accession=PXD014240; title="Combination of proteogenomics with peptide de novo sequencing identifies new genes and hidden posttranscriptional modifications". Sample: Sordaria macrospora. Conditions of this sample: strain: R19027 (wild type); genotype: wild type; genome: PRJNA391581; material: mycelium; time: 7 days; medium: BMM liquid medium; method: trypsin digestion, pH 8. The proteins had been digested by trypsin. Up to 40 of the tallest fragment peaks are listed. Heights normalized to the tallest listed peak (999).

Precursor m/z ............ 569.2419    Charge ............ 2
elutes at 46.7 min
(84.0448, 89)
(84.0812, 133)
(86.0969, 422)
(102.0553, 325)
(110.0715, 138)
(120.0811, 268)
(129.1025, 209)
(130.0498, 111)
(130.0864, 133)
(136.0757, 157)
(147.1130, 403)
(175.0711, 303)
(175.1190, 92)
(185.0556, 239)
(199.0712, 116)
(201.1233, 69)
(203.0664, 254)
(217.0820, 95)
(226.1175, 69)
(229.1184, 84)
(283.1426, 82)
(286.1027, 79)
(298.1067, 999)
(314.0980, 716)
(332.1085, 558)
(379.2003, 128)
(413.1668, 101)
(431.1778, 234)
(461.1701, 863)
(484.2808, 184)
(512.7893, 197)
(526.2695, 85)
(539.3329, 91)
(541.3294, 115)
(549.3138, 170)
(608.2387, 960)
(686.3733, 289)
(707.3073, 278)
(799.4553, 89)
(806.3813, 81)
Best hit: DSEVVFYC[Trioxidation]K
How sure: 90%
PTMs: trioxidation on C8
Molecular formula: C49H72N10O19S
Theoretical neutral mass: 1136.4696 Da
Precursor error: -0.3 ppm
Share of listed intensity explained: 77%
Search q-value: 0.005
From protein: Rhodanese domain-containing protein (SMACR_01709, A0A8S9A5G5)
Measured neutral mass: 1136.469 Da
Order not fixed by the main ion series: D1-S2
Annotation: [(147.1130, "y1+ +K"), (298.1067, "y2+ +C[Trioxidation]"), (461.1701, "y3+ +Y"), (608.2387, "y4+ +F"), (707.3073, "y5+ +V"), (806.3813, "y6+ +V"), (203.0664, "b2+ +DS"), (332.1085, "b3+ +E"), (431.1778, "b4+ +V"), (129.1025, "y1-H2O+"), (130.0864, "y1-NH3+"), (185.0556, "b2-H2O+"), (314.0980, "b3-H2O+"), (413.1668, "b4-H2O+"), (175.0711, "a2+"), (199.0712, "SE-H2O internal"), (201.1233, "EV-CO internal"), (217.0820, "SE internal"), (229.1184, "EV internal"), (84.0448, "imm. E-H2O"), (84.0812, "imm. K-NH3"), (102.0553, "imm. E"), (120.0811, "imm. F"), (136.0757, "imm. Y")]